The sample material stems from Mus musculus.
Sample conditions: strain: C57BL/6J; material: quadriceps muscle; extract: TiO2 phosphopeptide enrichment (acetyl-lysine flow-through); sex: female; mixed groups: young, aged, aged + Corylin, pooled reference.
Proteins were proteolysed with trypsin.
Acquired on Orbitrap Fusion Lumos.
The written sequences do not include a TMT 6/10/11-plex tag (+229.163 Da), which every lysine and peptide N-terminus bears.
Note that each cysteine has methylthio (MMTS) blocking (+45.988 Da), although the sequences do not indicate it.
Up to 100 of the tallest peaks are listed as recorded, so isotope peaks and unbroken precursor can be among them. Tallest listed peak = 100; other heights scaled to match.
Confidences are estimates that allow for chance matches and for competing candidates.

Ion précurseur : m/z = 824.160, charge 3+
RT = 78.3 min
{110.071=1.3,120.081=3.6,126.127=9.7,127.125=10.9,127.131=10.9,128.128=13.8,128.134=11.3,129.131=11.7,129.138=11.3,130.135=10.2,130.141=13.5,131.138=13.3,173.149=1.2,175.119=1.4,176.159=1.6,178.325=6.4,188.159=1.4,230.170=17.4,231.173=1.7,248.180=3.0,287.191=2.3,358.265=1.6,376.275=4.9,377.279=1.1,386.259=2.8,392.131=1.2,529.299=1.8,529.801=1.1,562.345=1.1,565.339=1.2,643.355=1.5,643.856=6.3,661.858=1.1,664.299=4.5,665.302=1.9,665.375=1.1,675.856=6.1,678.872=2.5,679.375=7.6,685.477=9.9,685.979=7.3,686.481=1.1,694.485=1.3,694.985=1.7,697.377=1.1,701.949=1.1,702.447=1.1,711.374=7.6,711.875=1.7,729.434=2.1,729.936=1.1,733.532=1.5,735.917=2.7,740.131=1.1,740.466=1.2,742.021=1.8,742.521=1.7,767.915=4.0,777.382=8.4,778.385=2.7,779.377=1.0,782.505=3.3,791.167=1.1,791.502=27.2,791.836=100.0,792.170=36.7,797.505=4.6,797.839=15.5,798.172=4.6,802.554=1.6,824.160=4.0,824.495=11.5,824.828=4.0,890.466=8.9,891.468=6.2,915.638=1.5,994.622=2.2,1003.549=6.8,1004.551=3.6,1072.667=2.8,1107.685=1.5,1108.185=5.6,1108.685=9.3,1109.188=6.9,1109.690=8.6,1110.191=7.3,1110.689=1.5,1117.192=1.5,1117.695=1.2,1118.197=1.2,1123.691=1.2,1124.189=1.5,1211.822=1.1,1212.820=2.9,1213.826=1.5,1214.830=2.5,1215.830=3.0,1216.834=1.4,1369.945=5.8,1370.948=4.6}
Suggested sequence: GVCELLIPKLS(+79.97)KK
Match probability: 0.99
Mods: phosphorylation on S11
Theoretical neutral mass: 2469.4639 Da
Share of listed intensity explained: 48%
Cleavages seen: 9 of 12
From protein: Myomesin 2 (Myom2, Q14BI5)
Position in protein: 1181-1193
Species: Mus musculus
Neutral mass: 2469.458 Da
Order taken from the database: C3-E4, P8-K9, L10-S11
Marked peaks:
791.50 parent-H3PO4^3
230.17 intact tag
128.13 tag reporter
130.14 tag reporter
131.14 tag reporter
129.13 tag reporter
824.50 parent^3 13C
129.14 tag reporter
128.13 tag reporter
127.13 tag reporter
127.13 tag reporter
130.14 tag reporter
685.48 y6-H3PO4^2
126.13 tag reporter
890.47 b6
777.38 b5
685.98 y6-H3PO4^2 13C
1003.55 b7
891.47 b6 13C
1369.95 y6-H3PO4
376.28 y1
1370.95 y6-H3PO4 13C
664.30 b4
824.83 parent^3 13C2
824.16 parent^3
1004.55 b7 13C
386.26 b2
778.39 b5 13C
287.19 b1
729.43 b9^2
665.30 b4 13C
742.02 y7-H3PO4^2
231.17 intact tag 13C
742.52 y7-H3PO4^2 13C
358.27 a2
802.55 y3-H3PO4
733.53 y2
915.64 y4-H3PO4
392.13 internal CEL
377.28 y1 13C
729.94 b9^2 13C
686.48 y6-H3PO4^2 13C2